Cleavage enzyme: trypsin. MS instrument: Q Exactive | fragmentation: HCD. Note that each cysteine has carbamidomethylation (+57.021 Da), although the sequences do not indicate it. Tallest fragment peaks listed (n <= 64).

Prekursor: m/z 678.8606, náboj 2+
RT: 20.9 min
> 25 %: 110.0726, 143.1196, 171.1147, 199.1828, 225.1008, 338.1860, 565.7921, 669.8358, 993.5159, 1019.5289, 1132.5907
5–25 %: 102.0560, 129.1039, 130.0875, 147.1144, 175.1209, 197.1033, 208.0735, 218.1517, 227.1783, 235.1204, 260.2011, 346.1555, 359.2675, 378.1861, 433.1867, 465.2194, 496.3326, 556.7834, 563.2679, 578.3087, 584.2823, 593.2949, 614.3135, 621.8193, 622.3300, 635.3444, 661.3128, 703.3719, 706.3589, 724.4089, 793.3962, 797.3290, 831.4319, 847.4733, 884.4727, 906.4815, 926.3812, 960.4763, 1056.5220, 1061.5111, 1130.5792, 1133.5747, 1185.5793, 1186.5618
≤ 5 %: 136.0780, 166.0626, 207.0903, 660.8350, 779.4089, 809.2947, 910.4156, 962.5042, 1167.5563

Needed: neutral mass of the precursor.
In daltons, 1355.707, from (m/z − 1.00728) × 2.

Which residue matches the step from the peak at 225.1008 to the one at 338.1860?
Measured gap 113.0852 versus residue mass 113.0841: a match to leucine or isoleucine (L/I).

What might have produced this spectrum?
SHIGDAVVISCAK
Conf.: 99%

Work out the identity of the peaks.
{"110.0726": "imm H", "129.1039": "y1-18", "130.0875": "y1-17", "147.1144": "y1", "197.1033": "a2", "207.0903": "b2-18", "218.1517": "y2", "225.1008": "b2", "338.1860": "b3", "378.1861": "y3", "465.2194": "y4", "563.2679": "b6-18", "578.3087": "y5", "635.3444": "y12^2", "669.8358": "prec-18^2", "779.4089": "b8", "847.4733": "y8", "962.5042": "y9", "1019.5289": "y10", "1132.5907": "y11"}

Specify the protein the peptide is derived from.
Proliferating cell nuclear antigen (PCNA, P12004), residues 152 to 164.